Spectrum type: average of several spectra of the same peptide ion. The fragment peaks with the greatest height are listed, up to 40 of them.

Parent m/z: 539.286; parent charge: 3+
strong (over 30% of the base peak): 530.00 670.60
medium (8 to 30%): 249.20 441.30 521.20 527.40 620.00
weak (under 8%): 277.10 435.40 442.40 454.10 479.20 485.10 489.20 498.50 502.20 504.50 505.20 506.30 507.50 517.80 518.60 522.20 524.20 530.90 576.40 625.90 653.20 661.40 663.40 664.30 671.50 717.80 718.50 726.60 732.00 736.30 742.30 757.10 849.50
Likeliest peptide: YLTSVQGVDHNGVVK
How sure: 90%
Runners-up: -
Theoretical neutral mass: 1614.8366 Da
Protein: Myosin-51 (myo51, O74805)
Order taken from the database: Y1-L2, V5-K15
Matched peaks: a2 = 249.20, b2 = 277.10, y13-H2O+++ = 441.30, y11++ = 576.40, y12++ = 620.00, y13++ = 670.60

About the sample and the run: Biological source: Schizosaccharomyces pombe. Fragmentation type: CID. MS2 resolution: low (0.5 m/z tolerance).